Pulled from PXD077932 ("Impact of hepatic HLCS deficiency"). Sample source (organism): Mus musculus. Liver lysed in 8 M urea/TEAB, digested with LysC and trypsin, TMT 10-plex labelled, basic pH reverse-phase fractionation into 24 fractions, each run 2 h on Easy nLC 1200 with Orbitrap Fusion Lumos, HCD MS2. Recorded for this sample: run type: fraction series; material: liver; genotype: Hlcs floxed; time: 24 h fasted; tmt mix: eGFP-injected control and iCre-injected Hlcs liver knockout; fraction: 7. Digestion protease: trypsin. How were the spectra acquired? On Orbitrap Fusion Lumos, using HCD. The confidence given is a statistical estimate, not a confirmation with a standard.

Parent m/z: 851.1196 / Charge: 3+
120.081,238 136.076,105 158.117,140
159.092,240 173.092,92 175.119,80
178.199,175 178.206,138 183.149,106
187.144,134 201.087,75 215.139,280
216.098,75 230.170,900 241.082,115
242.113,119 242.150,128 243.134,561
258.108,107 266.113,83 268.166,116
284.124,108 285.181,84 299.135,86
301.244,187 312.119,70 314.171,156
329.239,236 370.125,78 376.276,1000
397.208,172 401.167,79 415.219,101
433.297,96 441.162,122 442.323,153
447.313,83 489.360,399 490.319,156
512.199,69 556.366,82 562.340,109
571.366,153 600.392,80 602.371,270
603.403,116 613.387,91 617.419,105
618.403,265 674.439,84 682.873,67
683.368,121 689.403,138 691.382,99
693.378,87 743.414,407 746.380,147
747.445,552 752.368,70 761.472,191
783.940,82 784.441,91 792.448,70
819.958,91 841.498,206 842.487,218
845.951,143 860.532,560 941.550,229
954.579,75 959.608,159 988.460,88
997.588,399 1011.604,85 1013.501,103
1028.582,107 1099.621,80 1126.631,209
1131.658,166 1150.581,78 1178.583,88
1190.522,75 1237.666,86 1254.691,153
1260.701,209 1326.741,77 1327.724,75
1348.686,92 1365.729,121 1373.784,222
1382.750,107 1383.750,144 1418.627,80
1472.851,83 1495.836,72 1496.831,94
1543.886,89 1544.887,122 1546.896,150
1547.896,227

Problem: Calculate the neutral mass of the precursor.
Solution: 2550.337 Da, which is the difference m/z − 1.00728 multiplied by 3.

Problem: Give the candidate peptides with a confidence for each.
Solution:
* LEATLQEEAAIQQEHLEELK(+229.16), 99%

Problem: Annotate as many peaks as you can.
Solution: 215.139 (a2+), 230.170 (cleaved tag), 243.134 (b2+), 314.171 (b3+), 376.276 (y1+), 397.208 (b4-H2O+), 401.167 (internal EEAA), 415.219 (b4+), 489.360 (y2+), 600.392 (y3-H2O+), 618.403 (y3+), 682.873 (y9-H2O++), 683.368 (y9-NH3++), 747.445 (y4+), 783.940 (y11++), 784.441 (y11++ iso1), 860.532 (y5+), 997.588 (y6+), 1126.631 (y7+), 1237.666 (y8-NH3+), 1254.691 (y8+), 1365.729 (y9-NH3+), 1382.750 (y9+), 1383.750 (y9+ iso1), 1495.836 (y10+), 1496.831 (y10+ iso1)